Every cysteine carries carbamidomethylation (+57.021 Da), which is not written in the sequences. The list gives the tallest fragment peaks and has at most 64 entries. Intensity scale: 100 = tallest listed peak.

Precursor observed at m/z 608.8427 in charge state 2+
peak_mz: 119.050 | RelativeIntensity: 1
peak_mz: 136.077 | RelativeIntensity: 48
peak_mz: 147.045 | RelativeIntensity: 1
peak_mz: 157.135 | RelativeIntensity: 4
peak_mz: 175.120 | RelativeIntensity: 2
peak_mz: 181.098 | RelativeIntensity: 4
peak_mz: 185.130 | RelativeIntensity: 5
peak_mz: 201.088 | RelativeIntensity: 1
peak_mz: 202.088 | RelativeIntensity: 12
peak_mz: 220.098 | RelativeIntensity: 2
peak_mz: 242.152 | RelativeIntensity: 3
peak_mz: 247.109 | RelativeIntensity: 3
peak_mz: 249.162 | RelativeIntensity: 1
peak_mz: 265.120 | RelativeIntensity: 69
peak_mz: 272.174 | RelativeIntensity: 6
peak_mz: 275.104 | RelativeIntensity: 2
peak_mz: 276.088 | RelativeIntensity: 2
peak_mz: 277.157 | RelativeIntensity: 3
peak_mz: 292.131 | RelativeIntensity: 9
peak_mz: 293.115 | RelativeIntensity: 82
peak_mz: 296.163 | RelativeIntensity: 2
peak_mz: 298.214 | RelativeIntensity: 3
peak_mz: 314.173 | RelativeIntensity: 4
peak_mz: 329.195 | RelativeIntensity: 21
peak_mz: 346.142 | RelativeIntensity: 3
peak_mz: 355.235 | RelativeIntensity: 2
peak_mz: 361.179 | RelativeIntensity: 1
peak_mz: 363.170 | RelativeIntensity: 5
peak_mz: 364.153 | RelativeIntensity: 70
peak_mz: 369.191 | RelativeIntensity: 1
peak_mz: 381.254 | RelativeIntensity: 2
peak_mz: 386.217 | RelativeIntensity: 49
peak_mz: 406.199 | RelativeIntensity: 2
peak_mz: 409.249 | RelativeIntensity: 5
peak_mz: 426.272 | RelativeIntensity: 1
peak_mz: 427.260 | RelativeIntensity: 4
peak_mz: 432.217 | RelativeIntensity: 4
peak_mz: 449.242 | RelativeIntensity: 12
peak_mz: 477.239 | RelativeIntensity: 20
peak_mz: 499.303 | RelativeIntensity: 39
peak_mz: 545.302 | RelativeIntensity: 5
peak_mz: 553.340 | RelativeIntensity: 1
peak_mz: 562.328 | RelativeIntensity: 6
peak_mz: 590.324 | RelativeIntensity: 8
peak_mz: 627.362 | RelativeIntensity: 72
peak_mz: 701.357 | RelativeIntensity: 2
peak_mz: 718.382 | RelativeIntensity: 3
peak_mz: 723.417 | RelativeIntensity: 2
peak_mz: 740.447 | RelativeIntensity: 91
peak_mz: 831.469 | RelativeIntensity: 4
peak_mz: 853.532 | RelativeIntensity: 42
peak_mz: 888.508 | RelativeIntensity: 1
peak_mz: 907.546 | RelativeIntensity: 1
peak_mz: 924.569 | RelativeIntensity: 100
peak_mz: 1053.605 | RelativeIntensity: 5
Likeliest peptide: YQ[Deamidated]ALLQLGGPR [very strong]
PTMs: deamidation on Q2 | Chemical formula: C55H89N15O16 | Precursor error: +7.9 ppm | Explained intensity: 92% | Source protein: Dynein axonemal assembly factor 19 (DNAAF19, Q8IW40) | Measured neutral mass: 1215.671 Da
Peak assignments: 175.12 (y1+) | 272.17 (y2+) | 329.20 (y3+) | 386.22 (y4+) | 499.30 (y5+) | 627.36 (y6+) | 740.45 (y7+) | 853.53 (y8+) | 924.57 (y9+) | 1053.61 (y10+) | 293.12 (b2+) | 364.15 (b3+) | 477.24 (b4+) | 590.32 (b5+) | 718.38 (b6+) | 831.47 (b7+) | 369.19 (y4-NH3+) | 723.42 (y7-NH3+) | 907.55 (y9-NH3+) | 275.10 (b2-H2O+) | 276.09 (b2-NH3+) | 346.14 (b3-H2O+) | 701.36 (b6-NH3+) | 265.12 (a2+) | 449.24 (a4+) | 562.33 (a5+) | 157.14 (AL-CO internal) | 185.13 (AL internal) | 201.09 (Q[Deamidated]A internal) | 242.15 (LQ internal) | 298.21 (ALL internal) | 314.17 (Q[Deamidated]AL internal) | 355.24 (LLQ internal) | 426.27 (ALLQ internal) | 427.26 (Q[Deamidated]ALL internal) | 136.08 (immonium Y)

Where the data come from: The origin of the sample is Homo sapiens. The peptides come from proteins digested with trypsin. Method used for fragmentation: HCD.